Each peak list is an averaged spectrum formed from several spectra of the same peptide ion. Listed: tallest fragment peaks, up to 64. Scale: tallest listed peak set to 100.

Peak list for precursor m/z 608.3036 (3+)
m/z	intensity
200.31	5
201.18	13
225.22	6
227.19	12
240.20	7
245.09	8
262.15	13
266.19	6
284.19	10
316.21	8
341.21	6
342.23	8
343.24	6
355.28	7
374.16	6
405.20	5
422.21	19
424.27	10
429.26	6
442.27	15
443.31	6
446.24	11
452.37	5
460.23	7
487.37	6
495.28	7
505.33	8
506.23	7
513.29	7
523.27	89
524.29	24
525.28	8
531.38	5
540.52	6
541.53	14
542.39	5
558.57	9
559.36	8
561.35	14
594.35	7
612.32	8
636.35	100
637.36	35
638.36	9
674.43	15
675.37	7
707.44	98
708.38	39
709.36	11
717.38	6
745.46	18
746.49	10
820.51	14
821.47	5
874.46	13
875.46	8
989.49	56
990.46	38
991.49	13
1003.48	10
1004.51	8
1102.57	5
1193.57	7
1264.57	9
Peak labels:
  262.15 y2
  422.21 y3
  523.27 y4
  636.35 y5
  707.44 y6
  820.51 y7
  1193.57 y11
  1264.57 y12
  201.18 b2
  460.23 b5
  717.38 b8
  1003.48 b11
  594.35 b13++
  245.09 y2-NH3
  405.20 y3-NH3
  505.33 y4-H2O
  487.37 y9-H2O++
  284.19 b3-H2O
  355.28 b4-H2O
  442.27 b5-H2O
  612.32 b7-H2O
  531.38 a6
  443.31 b5-H2O isotope
  524.29 y4 isotope
  637.36 y5 isotope
  708.38 y6 isotope
  821.47 y7 isotope
  1004.51 b11 isotope
Possible sequences:
1) VTTASVASDGNLAITC(cam)SR | 0.99
Calculated mass: 1821.8891 Da
Matched intensity: 60%
Order taken from the database: V1-T2, T3-S5, D9-N11, S17-R18

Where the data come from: The sample was obtained from Escherichia coli. Which fragmentation method? HCD. Fragment tolerance: 0.5 m/z.